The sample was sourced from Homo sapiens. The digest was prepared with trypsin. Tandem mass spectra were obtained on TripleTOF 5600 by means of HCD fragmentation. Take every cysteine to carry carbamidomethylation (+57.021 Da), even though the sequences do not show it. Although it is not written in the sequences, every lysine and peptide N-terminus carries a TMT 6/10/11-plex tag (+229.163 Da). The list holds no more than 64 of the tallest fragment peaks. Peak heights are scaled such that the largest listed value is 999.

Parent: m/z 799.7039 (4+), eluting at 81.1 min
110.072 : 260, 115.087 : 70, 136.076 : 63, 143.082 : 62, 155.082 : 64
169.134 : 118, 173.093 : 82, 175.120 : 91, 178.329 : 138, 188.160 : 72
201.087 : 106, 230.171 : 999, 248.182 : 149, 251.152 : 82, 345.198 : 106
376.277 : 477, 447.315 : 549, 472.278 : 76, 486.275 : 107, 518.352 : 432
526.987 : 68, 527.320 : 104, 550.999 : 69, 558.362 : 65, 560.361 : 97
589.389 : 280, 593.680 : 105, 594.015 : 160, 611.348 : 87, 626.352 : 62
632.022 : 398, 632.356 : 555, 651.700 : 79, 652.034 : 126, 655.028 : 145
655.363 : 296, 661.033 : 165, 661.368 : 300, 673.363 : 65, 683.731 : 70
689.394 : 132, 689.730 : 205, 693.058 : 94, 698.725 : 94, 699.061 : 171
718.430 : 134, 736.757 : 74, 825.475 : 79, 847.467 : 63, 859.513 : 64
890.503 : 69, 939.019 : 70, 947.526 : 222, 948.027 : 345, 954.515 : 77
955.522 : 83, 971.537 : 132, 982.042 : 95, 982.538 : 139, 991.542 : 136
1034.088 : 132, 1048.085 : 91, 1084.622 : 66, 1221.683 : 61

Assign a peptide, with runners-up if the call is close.
DRVLEELHKAEDSLLAAEEAAAK
Est. probability: 0.99

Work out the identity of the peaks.
110.072 is imm. H, 115.087 is AA-28 internal, 143.082 is AA internal, 173.093 is AE-28 internal, 201.087 is AE internal, 230.171 is cleaved tag, 251.152 is b2(2+), 345.198 is b1, 376.277 is y1, 447.315 is y2, 486.275 is b6(2+), 518.352 is y3, 526.987 is b9(3+), 527.320 is b9(3+) iso1, 589.389 is y4, 593.680 is b11(3+), 594.015 is b11(3+) iso1, 611.348 is b8(2+), 632.022 is b12(3+), 632.356 is b12(3+) iso1, 661.033 is b13(3+), 661.368 is b13(3+) iso1, 698.725 is b14(3+), 699.061 is b14(3+) iso1, 718.430 is y5, 847.467 is y6, 939.019 is b12-17(2+), 947.526 is b12(2+), 948.027 is b12(2+) iso1, 954.515 is b6-17, 955.522 is b6-17 iso1, 971.537 is b6, 982.042 is b13-18(2+), 982.538 is b13-17(2+), 1048.085 is y16-17(2+), 1084.622 is b7, 1221.683 is b8